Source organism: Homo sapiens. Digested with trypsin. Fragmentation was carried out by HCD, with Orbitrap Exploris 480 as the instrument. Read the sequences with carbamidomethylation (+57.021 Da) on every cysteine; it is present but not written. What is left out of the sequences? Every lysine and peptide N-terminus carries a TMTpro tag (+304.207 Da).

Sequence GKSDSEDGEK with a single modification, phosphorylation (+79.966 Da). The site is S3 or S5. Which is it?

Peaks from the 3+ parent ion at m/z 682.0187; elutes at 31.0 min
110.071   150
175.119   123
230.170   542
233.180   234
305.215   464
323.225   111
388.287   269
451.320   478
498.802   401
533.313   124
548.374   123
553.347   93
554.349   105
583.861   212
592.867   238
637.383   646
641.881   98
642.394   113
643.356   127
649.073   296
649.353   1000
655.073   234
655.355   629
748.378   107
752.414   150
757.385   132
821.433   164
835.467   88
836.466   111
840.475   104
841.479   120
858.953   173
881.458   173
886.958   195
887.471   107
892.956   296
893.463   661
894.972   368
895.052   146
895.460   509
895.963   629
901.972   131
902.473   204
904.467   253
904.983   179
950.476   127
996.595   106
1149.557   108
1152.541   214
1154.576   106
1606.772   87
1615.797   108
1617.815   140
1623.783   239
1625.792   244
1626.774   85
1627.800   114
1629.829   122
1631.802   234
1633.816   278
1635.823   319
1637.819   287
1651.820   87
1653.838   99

The modification is located at S5, i.e. GKSDS(+79.97)EDGEK. S5, not S3, is consistent with b4++ at 498.802 and b4+ at 996.595.

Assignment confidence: confident
Peak identities:
whole tag 305.215
y1+ 451.320
b4++ 498.802
b5-H3PO4++ 533.313
y3+ 637.383
precursor-H3PO4+++ 649.353
b9-H3PO4++ 748.378
y4+ 752.414
y5+ 881.458
y6-H3PO4+ 950.476
b4+ 996.595
y8-H3PO4+ 1152.541